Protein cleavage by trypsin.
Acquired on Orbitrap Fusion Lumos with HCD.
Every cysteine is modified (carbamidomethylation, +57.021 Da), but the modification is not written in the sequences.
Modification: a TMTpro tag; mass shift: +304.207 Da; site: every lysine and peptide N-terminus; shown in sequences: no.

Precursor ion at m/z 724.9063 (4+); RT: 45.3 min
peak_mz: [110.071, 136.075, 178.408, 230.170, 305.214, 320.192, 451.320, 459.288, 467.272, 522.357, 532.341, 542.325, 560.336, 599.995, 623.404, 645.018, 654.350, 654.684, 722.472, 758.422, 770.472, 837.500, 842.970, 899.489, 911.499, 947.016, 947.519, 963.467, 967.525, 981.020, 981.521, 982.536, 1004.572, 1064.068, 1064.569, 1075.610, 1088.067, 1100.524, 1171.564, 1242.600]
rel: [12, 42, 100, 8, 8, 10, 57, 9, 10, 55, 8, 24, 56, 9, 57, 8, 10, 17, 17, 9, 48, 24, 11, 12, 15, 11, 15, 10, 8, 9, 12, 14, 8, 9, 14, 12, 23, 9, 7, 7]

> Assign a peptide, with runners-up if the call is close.
PGTPLYAAHFRPGQYVDVTAK
Confidence in the match: near certain, 99%

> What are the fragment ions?
623.404 → y3
451.320 → y1
560.336 → b3
522.357 → y2
770.472 → b5
136.075 → immonium Y
542.325 → b3-H2O
837.500 → y5
1088.067 → b17²⁺
722.472 → y4
654.684 → b15³⁺ isotope
911.499 → y13²⁺
947.519 → y14²⁺ isotope
1064.569 → y16²⁺ isotope
982.536 → y15²⁺
981.521 → b15²⁺ isotope
1075.610 → b8
110.071 → immonium H
899.489 → b14²⁺
947.016 → y14²⁺
842.970 → y12²⁺
654.350 → b15³⁺
599.995 → b14³⁺
1064.068 → y16²⁺
758.422 → b11²⁺
459.288 → b2
981.020 → b15²⁺
305.214 → intact tag
1004.572 → b7
532.341 → a3

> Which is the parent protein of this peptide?
Large ribosomal subunit protein uL3m (MRPL3, P09001), residues 189 to 209.

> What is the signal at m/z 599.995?
m/z 599.995 is identified as b14³⁺, representing the first 14 residues (PGTPLYAAHFRPGQ), charge 3+.